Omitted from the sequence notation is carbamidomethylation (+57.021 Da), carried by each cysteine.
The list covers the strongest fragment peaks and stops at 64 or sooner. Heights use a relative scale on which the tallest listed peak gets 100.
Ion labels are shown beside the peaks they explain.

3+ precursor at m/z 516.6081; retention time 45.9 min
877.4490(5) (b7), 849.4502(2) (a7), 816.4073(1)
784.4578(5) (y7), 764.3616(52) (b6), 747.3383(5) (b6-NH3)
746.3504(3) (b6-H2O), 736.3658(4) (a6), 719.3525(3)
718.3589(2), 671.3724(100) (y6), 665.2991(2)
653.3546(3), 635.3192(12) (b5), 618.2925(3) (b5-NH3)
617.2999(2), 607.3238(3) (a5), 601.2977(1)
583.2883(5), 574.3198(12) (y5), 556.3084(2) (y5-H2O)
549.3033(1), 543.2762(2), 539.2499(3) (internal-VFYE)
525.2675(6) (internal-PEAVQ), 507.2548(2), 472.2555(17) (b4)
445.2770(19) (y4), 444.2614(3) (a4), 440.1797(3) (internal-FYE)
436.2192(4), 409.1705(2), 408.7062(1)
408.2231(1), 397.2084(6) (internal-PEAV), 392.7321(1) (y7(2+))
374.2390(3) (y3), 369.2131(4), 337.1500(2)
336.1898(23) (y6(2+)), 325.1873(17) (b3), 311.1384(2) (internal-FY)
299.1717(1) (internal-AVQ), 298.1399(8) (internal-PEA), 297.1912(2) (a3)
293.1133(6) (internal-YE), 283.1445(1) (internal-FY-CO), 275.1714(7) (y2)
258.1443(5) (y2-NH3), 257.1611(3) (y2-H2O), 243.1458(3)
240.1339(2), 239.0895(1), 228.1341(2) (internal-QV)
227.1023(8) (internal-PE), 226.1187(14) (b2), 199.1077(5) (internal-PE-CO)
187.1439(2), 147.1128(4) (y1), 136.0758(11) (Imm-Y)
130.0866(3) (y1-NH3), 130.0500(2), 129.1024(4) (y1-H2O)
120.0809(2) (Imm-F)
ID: PQVFYELPEAVQK
Conf.: firm, 99%
Modifications: none
Molecular formula: C73H110N16O21
Theoretical neutral mass: 1546.8031 Da
Mass error: -0.4 ppm
Cleavages seen: 11 of 12
Measured neutral mass: 1546.802 Da
Residues the ladder does not order: P1-Q2

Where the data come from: The sample analysed here came from Homo sapiens. Precursors were fragmented using HCD.